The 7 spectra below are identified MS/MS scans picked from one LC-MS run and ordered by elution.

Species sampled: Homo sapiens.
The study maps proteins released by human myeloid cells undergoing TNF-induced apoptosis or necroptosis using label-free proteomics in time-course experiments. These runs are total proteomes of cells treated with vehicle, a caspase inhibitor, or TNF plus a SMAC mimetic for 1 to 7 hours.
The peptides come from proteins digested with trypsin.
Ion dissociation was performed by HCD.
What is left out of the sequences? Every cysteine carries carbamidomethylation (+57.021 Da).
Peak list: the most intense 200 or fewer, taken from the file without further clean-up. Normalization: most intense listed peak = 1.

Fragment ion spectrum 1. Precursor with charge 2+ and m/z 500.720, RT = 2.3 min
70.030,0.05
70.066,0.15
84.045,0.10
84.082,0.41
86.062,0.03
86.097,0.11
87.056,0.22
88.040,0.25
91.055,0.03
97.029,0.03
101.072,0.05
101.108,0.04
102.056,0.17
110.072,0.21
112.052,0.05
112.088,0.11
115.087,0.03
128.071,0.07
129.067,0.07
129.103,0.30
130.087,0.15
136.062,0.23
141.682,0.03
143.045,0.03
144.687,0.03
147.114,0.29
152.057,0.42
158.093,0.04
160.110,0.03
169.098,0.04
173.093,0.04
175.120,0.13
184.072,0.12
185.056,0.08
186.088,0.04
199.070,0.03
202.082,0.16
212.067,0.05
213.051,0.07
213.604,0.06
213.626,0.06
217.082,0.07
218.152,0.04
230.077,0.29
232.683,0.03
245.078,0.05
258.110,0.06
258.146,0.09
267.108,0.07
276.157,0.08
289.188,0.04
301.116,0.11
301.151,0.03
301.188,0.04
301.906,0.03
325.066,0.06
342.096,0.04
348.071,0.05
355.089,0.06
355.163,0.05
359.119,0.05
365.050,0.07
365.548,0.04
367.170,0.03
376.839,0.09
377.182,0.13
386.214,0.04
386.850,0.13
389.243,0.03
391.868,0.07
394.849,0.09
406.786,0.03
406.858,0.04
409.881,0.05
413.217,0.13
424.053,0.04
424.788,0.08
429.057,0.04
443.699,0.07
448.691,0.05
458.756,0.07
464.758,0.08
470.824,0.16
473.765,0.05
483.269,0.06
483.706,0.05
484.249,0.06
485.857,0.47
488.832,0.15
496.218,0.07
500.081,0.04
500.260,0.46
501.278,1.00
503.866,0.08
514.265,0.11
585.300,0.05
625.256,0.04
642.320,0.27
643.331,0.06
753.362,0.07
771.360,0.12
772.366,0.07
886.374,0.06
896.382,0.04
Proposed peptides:
1. NDEGATHEK (0.99)
Peak assignments: 84.045 is imm(E-H2O); 84.082 is imm(K-NH3); 87.056 is a1; 88.040 is imm(D); 101.108 is imm(K); 102.056 is imm(E); 110.072 is imm(H); 129.103 is y1-H2O; 130.087 is y1-NH3; 147.114 is y1; 202.082 is a2; 212.067 is b2-H2O; 213.051 is b2-NH3; 230.077 is b2; 258.110 is int(EGA); 258.146 is y2-H2O; 276.157 is y2; 342.096 is b3-NH3; 359.119 is b3; 367.170 is int(GATH); 377.182 is y7-H2O++; 413.217 is y3; 443.699 is y8++; 514.265 is y4; 585.300 is y5; 642.320 is y6; 753.362 is y7-H2O; 771.360 is y7; 772.366 is y7 iso1; 886.374 is y8

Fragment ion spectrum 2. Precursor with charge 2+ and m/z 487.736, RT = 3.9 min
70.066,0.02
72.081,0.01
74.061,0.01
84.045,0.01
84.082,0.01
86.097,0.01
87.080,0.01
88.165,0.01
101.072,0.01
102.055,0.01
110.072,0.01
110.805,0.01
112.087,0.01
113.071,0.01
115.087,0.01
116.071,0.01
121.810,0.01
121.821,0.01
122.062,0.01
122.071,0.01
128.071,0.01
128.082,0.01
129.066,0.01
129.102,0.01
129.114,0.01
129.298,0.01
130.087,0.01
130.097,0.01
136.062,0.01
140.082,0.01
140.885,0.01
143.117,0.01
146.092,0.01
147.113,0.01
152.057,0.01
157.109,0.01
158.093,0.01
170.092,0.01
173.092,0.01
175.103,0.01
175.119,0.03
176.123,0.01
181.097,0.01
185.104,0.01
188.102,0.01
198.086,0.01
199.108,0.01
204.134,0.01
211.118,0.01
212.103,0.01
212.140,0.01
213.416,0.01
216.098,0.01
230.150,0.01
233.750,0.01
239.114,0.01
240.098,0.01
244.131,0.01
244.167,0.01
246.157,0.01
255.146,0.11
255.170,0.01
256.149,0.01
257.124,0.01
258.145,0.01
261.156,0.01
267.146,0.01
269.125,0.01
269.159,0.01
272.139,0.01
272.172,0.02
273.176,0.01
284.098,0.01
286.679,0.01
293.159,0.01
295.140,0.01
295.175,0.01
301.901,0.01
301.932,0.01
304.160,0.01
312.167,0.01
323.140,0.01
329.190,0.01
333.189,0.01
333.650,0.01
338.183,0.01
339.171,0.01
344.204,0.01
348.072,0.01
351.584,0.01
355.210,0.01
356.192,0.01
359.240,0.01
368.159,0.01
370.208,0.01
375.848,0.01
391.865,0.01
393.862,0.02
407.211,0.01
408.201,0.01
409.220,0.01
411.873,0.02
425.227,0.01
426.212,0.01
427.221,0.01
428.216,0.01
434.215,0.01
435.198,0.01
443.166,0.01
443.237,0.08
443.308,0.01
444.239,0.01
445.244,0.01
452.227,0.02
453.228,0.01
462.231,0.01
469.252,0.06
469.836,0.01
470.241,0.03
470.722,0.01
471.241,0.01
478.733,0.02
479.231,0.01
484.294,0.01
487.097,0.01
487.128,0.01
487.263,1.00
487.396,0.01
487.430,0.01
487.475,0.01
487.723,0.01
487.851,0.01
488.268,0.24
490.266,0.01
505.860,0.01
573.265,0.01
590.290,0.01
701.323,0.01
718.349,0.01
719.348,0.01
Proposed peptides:
1. QQQQESAR (0.90)
Peak assignments: 84.045 is imm(E-H2O); 101.072 is a1; 102.055 is imm(E); 112.087 is imm(R-NH3); 129.114 is imm(R); 157.109 is y1-H2O; 158.093 is y1-NH3; 175.119 is y1; 176.123 is y1 iso1; 239.114 is b2-H2O; 240.098 is b2-NH3; 246.157 is y2; 257.124 is b2; 333.189 is y3; 368.159 is b3-NH3; 462.231 is y4; 478.733 is parent-H2O++; 479.231 is parent-H2O++ iso1; 573.265 is y5-NH3; 590.290 is y5; 701.323 is y6-NH3; 718.349 is y6; 719.348 is y6 iso1

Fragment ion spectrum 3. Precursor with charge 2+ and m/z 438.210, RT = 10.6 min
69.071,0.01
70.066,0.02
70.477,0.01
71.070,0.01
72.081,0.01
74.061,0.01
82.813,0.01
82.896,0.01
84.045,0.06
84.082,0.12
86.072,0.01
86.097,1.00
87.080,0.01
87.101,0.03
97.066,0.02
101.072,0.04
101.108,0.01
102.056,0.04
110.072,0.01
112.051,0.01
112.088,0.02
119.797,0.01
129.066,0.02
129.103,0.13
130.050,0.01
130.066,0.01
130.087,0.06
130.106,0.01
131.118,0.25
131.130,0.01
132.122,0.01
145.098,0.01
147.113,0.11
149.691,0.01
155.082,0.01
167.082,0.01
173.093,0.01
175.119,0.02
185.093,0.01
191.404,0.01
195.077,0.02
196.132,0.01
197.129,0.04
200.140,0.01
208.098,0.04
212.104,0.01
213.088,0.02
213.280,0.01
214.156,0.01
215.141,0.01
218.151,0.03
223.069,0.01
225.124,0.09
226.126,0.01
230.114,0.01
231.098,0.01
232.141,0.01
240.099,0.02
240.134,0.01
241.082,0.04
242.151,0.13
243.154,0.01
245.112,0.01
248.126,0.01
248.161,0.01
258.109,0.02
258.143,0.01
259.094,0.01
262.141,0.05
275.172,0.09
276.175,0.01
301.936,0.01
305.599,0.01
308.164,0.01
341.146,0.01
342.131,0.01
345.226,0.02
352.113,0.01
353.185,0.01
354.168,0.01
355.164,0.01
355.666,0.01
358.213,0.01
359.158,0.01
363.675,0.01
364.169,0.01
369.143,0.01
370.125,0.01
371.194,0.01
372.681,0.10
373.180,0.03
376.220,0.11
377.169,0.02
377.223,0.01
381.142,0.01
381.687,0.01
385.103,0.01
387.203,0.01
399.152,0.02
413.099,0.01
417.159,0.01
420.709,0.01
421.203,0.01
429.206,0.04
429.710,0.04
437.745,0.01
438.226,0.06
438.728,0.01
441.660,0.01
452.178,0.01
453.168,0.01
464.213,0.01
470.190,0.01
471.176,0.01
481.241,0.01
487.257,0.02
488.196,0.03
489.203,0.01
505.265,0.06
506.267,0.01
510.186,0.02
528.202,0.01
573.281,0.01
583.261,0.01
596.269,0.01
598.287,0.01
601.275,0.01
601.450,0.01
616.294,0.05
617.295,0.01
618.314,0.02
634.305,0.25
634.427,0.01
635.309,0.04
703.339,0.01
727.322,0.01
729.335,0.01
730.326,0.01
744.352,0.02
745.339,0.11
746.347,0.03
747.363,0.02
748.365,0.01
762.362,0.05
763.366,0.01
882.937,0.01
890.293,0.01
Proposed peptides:
1. QELQDDK (0.99)
Peak assignments: 84.045 is imm(E-H2O); 84.082 is imm(K-NH3); 86.097 is imm(L/I); 87.101 is imm(L/I) iso1; 101.072 is a1; 101.108 is imm(K); 102.056 is imm(E); 129.103 is y1-H2O; 130.087 is y1-NH3; 147.113 is y1; 214.156 is int(LQ-CO); 230.114 is a2; 240.099 is b2-H2O; 241.082 is b2-NH3; 242.151 is int(LQ); 243.154 is int(LQ) iso1; 245.112 is y2-NH3; 258.109 is b2; 262.141 is y2; 353.185 is b3-H2O; 354.168 is b3-NH3; 359.158 is y3-H2O; 371.194 is b3; 377.169 is y3; 429.206 is parent-H2O++; 429.710 is parent-H2O++ iso1; 481.241 is b4-H2O; 488.196 is y4-NH3; 489.203 is y4-NH3 iso1; 596.269 is b5-H2O; 618.314 is y5; 730.326 is y6-NH3; 747.363 is y6; 748.365 is y6 iso1

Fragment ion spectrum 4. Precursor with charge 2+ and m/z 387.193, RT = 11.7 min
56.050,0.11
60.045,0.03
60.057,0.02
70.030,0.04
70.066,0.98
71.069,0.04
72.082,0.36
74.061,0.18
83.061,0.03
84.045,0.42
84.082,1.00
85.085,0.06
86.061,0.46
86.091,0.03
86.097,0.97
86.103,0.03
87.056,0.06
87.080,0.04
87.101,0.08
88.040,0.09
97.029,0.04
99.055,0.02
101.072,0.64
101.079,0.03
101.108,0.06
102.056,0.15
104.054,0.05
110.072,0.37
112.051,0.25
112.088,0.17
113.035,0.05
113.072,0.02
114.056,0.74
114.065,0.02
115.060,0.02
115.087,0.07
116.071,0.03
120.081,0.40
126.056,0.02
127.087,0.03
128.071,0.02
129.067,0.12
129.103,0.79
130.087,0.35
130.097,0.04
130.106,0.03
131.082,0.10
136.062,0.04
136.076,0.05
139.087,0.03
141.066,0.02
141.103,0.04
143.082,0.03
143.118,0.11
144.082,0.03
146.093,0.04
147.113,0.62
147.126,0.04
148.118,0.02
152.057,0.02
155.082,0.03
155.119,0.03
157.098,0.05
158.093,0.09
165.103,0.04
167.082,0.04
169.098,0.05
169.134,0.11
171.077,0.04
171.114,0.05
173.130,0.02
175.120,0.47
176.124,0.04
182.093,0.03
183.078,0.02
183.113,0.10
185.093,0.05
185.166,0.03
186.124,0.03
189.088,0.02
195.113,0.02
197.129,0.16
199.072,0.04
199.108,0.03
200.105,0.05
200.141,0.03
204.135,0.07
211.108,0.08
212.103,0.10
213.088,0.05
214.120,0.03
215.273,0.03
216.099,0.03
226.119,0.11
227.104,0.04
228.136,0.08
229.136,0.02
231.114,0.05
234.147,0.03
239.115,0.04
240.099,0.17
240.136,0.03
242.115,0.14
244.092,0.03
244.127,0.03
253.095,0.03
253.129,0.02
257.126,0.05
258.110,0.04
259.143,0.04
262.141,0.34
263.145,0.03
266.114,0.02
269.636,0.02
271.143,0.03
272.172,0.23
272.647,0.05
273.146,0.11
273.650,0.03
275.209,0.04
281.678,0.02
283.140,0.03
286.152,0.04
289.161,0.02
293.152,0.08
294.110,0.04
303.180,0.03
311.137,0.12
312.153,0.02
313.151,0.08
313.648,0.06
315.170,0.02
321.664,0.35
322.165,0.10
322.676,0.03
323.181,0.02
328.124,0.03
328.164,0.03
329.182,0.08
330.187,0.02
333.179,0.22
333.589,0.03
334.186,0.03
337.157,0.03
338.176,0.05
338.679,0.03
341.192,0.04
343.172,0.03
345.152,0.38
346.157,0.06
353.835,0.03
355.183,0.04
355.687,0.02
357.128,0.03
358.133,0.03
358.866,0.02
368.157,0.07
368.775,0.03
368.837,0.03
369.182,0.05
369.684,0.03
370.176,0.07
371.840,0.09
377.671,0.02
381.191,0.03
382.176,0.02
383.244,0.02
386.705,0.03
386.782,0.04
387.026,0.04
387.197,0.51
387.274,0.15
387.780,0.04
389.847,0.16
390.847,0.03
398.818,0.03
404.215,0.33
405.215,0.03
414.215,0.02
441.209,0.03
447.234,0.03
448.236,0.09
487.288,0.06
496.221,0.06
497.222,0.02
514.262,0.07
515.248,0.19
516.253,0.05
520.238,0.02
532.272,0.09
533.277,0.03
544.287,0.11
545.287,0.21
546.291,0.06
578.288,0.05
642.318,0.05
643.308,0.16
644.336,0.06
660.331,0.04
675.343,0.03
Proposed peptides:
1. [+42.0106]-AQQAADK (0.99)
Peak assignments: 84.045 is imm(Q-NH3); 84.082 is imm(K-NH3); 85.085 is imm(K-NH3) iso1; 86.061 is a1; 88.040 is imm(D); 101.072 is imm(Q); 101.108 is imm(K); 114.056 is b1; 115.060 is b1 iso1; 129.103 is y1-H2O; 130.087 is y1-NH3; 130.106 is y1-H2O iso1; 147.113 is y1; 148.118 is y1 iso1; 214.120 is a2; 242.115 is b2; 244.127 is y2-H2O; 258.110 is int(AAD); 262.141 is y2; 263.145 is y2 iso1; 271.143 is int(QAA); 315.170 is y3-H2O; 321.664 is y6-H2O++; 322.165 is y6-H2O++ iso1; 328.164 is int(QQA); 333.179 is y3; 334.186 is y3 iso1; 370.176 is b3; 387.197 is parent++; 404.215 is y4; 405.215 is y4 iso1; 441.209 is b4; 514.262 is y5-H2O; 515.248 is y5-NH3; 516.253 is y5-NH3 iso1; 532.272 is y5; 533.277 is y5 iso1; 642.318 is y6-H2O; 643.308 is y6-NH3; 660.331 is y6

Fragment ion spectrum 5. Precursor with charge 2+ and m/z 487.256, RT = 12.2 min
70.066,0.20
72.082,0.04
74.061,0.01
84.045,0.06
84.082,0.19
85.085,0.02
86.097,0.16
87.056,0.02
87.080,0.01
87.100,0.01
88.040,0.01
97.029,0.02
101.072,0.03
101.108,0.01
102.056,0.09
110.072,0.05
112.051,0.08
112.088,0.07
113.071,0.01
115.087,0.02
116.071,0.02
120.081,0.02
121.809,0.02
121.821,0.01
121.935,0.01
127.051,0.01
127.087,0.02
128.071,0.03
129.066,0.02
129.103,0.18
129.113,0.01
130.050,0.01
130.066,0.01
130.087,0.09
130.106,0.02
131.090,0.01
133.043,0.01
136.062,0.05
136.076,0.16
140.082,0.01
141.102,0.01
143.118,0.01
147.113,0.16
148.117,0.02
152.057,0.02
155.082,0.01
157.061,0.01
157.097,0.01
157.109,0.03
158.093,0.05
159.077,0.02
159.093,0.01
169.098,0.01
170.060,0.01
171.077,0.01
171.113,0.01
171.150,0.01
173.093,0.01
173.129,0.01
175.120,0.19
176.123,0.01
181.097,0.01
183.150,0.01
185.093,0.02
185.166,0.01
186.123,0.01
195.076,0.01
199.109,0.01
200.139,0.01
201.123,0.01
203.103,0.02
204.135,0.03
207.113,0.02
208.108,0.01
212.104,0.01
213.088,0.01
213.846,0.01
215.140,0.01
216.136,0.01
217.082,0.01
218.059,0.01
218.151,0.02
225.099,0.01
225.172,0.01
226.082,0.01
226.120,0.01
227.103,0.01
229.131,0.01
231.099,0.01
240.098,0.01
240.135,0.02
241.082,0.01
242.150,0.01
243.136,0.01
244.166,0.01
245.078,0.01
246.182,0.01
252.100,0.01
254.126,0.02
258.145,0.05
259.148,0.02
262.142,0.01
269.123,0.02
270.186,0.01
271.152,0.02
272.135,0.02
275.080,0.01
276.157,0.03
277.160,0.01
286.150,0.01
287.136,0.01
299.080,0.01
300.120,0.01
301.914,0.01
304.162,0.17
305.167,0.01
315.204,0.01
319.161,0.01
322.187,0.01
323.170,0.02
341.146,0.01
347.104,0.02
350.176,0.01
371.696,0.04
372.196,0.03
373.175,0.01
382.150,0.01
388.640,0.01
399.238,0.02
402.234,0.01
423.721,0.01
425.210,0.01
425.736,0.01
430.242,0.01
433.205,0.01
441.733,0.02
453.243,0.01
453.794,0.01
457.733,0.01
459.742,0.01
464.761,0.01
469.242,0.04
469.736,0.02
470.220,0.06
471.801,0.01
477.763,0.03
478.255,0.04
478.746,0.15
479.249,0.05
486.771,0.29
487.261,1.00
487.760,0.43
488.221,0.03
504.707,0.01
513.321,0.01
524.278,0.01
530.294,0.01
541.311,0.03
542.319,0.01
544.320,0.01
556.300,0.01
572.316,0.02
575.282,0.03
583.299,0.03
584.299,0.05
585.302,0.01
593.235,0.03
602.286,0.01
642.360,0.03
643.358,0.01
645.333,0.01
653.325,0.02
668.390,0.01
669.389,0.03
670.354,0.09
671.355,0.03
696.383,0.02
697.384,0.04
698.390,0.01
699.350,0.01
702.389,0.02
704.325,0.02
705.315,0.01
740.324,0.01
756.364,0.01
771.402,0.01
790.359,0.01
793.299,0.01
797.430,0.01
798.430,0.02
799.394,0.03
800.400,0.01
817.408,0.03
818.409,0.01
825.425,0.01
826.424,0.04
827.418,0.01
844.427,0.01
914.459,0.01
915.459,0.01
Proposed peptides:
1. RLEAAEER (0.99)
Peak assignments: 84.045 is imm(E-H2O); 86.097 is imm(L/I); 87.100 is imm(L/I) iso1; 102.056 is imm(E); 112.088 is imm(R-NH3); 129.113 is a1; 157.109 is y1-H2O; 158.093 is y1-NH3; 175.120 is y1; 176.123 is y1 iso1; 286.150 is y2-H2O; 287.136 is y2-NH3; 304.162 is y2; 305.167 is y2 iso1; 399.238 is b3; 433.205 is y3; 453.243 is b4-NH3; 478.255 is parent-H2O++; 478.746 is parent-NH3++; 479.249 is parent-NH3++ iso1; 487.261 is parent++; 487.760 is parent++ iso1; 541.311 is b5; 542.319 is b5 iso1; 575.282 is y5; 642.360 is a6; 643.358 is a6 iso1; 653.325 is b6-NH3; 670.354 is b6; 671.355 is b6 iso1; 704.325 is y6; 771.402 is a7; 799.394 is b7; 800.400 is b7 iso1; 817.408 is y7; 818.409 is y7 iso1

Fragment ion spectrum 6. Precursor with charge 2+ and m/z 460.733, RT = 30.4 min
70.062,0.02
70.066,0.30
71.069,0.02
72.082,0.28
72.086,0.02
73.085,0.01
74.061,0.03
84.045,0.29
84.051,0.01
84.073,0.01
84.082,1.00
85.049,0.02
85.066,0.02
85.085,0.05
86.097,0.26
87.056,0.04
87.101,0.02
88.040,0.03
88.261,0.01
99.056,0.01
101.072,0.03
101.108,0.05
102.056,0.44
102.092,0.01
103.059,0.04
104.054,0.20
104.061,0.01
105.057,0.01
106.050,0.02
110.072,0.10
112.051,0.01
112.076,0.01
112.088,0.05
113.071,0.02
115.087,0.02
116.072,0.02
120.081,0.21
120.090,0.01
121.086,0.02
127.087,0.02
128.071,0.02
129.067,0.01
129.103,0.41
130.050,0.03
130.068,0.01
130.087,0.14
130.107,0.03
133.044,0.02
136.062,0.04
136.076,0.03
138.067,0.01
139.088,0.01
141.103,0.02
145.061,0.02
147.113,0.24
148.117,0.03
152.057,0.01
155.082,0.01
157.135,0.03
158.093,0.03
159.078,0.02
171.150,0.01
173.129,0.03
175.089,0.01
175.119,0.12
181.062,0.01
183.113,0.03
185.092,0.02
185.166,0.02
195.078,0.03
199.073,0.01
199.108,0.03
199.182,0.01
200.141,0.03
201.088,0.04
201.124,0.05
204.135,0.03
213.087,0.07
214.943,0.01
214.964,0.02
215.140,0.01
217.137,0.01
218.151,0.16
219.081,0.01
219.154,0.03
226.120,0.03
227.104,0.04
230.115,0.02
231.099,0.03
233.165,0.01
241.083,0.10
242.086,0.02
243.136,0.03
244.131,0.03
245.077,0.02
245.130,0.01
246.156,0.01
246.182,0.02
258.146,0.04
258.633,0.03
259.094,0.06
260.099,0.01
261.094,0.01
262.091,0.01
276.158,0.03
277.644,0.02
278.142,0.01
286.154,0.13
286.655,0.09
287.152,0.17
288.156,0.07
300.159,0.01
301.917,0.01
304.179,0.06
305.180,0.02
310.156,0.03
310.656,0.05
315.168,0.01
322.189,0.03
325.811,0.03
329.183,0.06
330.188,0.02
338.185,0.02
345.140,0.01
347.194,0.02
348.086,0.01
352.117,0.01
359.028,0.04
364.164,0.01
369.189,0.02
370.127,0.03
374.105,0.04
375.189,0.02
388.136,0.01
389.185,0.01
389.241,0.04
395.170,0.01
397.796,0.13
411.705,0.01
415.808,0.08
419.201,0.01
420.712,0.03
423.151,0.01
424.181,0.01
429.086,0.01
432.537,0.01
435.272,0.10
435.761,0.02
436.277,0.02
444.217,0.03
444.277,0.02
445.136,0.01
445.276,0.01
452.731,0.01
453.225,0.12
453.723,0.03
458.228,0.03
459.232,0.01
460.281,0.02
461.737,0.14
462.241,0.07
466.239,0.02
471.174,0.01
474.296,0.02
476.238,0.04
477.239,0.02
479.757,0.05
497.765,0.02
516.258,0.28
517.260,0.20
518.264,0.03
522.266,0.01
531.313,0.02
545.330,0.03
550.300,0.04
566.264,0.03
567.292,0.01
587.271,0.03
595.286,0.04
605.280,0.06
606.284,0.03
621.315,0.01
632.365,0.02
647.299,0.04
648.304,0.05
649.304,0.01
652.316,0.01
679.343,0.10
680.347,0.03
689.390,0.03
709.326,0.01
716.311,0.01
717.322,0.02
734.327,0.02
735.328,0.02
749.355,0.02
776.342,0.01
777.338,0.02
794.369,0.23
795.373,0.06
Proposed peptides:
1. TLTEEEAK (0.90)
Peak assignments: 74.061 is a1; 84.045 is imm(E-H2O); 84.082 is imm(K-NH3); 85.085 is imm(K-NH3) iso1; 86.097 is imm(L/I); 87.101 is imm(L/I) iso1; 101.108 is imm(K); 102.056 is imm(E); 103.059 is imm(E) iso1; 129.103 is y1-H2O; 130.087 is y1-NH3; 147.113 is y1; 148.117 is y1 iso1; 200.141 is y2-H2O; 201.124 is y2-NH3; 215.140 is b2; 218.151 is y2; 219.154 is y2 iso1; 329.183 is y3-H2O; 330.188 is y3-H2O iso1; 347.194 is y3; 458.228 is y4-H2O; 459.232 is y4-H2O iso1; 476.238 is y4; 477.239 is y4 iso1; 587.271 is y5-H2O; 605.280 is y5; 606.284 is y5 iso1
Probably co-isolated: TVHAGEVGSAEVVK (3+, m/z 461.58): 246.182 is y2; 338.185 is b3; 474.296 is y4; 545.330 is y5; 595.286 is b6; 632.365 is y6; 689.390 is y7

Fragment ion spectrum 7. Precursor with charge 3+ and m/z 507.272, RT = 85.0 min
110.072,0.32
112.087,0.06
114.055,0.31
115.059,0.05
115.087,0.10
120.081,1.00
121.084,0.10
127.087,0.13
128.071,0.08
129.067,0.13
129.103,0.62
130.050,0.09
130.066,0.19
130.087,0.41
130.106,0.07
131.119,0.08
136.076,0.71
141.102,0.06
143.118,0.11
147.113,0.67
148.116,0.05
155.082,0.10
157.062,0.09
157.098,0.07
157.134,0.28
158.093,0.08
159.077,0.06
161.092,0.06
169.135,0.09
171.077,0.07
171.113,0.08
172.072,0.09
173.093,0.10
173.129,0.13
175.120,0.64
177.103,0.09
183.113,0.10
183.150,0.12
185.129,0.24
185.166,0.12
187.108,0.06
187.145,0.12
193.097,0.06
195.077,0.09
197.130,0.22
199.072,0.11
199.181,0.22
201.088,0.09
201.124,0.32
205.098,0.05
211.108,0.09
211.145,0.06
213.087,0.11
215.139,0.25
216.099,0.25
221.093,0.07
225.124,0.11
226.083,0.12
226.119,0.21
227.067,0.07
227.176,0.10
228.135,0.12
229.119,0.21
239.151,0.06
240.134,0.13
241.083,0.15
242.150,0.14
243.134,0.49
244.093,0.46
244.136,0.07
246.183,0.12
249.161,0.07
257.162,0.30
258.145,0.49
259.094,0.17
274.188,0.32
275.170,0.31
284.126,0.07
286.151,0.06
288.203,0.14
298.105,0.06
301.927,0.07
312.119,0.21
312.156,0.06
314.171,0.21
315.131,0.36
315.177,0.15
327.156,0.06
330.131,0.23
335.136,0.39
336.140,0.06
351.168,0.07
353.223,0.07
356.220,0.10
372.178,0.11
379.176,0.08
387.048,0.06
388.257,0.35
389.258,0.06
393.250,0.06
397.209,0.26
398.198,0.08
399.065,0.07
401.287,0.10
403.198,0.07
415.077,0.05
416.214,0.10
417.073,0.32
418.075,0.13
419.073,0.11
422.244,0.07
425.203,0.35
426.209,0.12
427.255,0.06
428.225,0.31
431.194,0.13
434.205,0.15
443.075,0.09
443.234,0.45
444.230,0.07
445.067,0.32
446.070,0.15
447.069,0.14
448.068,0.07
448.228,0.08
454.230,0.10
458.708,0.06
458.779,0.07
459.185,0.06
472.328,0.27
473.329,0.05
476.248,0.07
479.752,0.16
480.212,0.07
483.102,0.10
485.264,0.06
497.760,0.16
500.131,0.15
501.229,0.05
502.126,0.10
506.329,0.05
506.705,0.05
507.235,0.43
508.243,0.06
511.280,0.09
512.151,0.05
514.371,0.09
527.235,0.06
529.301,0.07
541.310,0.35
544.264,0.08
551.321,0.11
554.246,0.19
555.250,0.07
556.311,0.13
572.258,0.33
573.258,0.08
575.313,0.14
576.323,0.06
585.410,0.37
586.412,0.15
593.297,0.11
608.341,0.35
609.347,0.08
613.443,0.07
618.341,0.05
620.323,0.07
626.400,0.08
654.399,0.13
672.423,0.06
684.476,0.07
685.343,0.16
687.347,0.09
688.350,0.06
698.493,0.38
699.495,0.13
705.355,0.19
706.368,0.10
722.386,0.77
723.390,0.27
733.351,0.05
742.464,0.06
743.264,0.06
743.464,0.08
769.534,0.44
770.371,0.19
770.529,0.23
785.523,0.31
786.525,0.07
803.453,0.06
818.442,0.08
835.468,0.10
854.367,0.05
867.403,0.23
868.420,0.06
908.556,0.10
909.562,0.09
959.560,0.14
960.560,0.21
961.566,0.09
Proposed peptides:
1. EEALELINGYIQK (0.99)
Peak assignments: 129.103 is y1-H2O; 130.087 is y1-NH3; 136.076 is imm(Y); 147.113 is y1; 148.116 is y1 iso1; 241.083 is b2-H2O; 257.162 is y2-H2O; 258.145 is y2-NH3; 259.094 is b2; 275.170 is y2; 312.119 is b3-H2O; 314.171 is int(EAL); 330.131 is b3; 335.136 is int(NGY); 336.140 is int(NGY) iso1; 356.220 is int(LEL); 388.257 is y3; 389.258 is y3 iso1; 425.203 is b4-H2O; 426.209 is b4-H2O iso1; 427.255 is int(ALEL); 544.264 is a5; 551.321 is y4; 554.246 is b5-H2O; 555.250 is b5-H2O iso1; 572.258 is b5; 573.258 is b5 iso1; 608.341 is y5; 609.347 is y5 iso1; 685.343 is b6; 705.355 is y6-NH3; 722.386 is y6; 723.390 is y6 iso1; 818.442 is y7-NH3; 835.468 is y7
Probably co-isolated: NEALIALLR (2+, m/z 506.81): 175.120 is y1; 244.093 is b2; 288.203 is y2; 315.131 is b3; 401.287 is y3; 472.328 is y4; 585.410 is y5; 698.493 is y6; 769.534 is y7